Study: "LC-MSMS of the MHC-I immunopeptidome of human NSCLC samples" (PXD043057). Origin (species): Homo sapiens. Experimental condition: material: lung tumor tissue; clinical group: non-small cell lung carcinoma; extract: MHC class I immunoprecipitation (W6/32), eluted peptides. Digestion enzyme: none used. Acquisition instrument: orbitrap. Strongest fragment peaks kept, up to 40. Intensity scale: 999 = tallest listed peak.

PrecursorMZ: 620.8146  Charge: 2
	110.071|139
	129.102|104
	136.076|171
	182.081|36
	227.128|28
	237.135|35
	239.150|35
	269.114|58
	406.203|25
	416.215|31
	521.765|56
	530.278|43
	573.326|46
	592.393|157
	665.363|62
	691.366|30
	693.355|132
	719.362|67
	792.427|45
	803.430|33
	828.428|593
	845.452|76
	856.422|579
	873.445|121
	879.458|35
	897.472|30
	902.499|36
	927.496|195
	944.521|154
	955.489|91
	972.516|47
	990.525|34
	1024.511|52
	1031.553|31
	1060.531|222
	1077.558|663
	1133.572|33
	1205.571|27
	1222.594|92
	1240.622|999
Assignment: YPRRYHVSY 99%
PTMs: none; Mass error: -0.2 ppm; Explained intensity: 66%; Bonds covered: 5 of 8; Protein: Mitogen-activated protein kinase kinase kinase 2 (MAP3K2, Q9Y2U5); Residues: 264-272; Neutral mass: 1239.615 Da; Residues the ladder does not order: P2-R4, Y5-H6
Annotated peaks: [(1240.622, "parent"), (1077.558, "y8"), (856.422, "b6-NH3"), (1060.531, "y8-NH3"), (136.076, "immonium Y"), (944.521, "a7"), (110.071, "immonium H"), (873.445, "b6"), (955.489, "b7-NH3"), (845.452, "a6"), (719.362, "b5-NH3"), (269.114, "y2"), (521.765, "b8-NH3 2+"), (972.516, "b7"), (573.326, "b4"), (530.278, "b8 2+"), (182.081, "y1"), (237.135, "int(HV)")]